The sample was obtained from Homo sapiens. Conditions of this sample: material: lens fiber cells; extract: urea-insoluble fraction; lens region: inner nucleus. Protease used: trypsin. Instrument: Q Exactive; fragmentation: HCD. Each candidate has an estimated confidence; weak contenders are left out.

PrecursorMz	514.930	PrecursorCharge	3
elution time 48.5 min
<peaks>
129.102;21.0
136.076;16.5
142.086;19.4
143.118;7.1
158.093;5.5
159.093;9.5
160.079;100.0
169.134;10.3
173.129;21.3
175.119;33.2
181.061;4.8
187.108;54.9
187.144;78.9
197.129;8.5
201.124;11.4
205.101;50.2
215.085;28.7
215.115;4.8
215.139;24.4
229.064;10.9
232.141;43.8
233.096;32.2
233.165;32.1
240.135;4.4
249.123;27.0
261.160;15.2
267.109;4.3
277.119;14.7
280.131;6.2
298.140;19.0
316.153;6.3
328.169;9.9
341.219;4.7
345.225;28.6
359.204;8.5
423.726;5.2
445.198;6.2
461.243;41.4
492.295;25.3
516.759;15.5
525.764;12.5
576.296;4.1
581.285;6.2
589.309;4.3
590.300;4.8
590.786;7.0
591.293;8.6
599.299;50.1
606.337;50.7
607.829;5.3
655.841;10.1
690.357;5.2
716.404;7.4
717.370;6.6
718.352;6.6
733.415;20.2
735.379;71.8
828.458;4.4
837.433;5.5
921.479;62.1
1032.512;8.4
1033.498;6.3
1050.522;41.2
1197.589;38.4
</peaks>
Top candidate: MTIFEK[Carboxymethyl]ENFIGR (more likely than not, 75%); else something unlisted (less likely, 25%)
What each peak is: [(187.144, "int(TI-CO)"), (735.379, "y6"), (921.479, "y7"), (606.337, "y5"), (205.101, "a2"), (599.299, "y9++"), (232.141, "y2"), (461.243, "y7++"), (1050.522, "y8"), (1197.589, "y9"), (175.119, "y1"), (233.096, "b2"), (233.165, "int(IF-CO)"), (215.085, "b2-H2O"), (345.225, "y3"), (249.123, "int(FE-CO)"), (492.295, "y4"), (215.139, "int(TI)"), (298.140, "int(EK[Carboxymethyl]-H2O)"), (516.759, "y8-H2O++"), (261.160, "int(IF)"), (277.119, "int(FE)"), (525.764, "y8++"), (655.841, "y10++"), (328.169, "b3-H2O"), (591.293, "y9-NH3++ isotope"), (197.129, "int(TI-H2O)"), (1032.512, "y8-H2O"), (590.786, "y9-NH3++"), (718.352, "y6-NH3"), (717.370, "y6-H2O"), (316.153, "int(EK[Carboxymethyl])"), (1033.498, "y8-NH3"), (158.093, "y1-NH3"), (215.115, "y2-NH3"), (590.300, "y9-H2O++"), (589.309, "y5-NH3")]